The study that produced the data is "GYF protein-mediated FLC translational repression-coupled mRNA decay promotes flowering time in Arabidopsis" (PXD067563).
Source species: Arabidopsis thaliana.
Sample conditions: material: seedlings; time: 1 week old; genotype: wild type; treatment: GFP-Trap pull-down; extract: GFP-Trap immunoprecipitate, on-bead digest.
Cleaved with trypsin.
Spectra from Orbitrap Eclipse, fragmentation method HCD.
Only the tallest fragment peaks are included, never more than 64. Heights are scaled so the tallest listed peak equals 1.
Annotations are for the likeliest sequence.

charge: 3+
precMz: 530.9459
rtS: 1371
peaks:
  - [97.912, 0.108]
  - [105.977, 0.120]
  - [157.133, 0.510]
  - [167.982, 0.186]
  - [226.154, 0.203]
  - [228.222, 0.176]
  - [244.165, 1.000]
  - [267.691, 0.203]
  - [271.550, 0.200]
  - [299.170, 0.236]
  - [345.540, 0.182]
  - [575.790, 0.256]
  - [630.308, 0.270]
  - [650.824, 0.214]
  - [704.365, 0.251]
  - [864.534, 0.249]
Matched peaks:
y2 244.165
a2 157.133
y6 630.308
y11 2+ 575.790
b3 299.170
y2-H2O 226.154
Hits:
  ALNAAGQVVHPSSDPK (fairly high, 90%)
Chemical formula: C68H111N21O23
Precursor mass error: -0.2 ppm
Bonds covered: 4 of 15
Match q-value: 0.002
Precursor neutral mass: 1589.816 Da
Order not fixed by the main ion series: A1-N3, G6-H10, P11-D14, P15-K16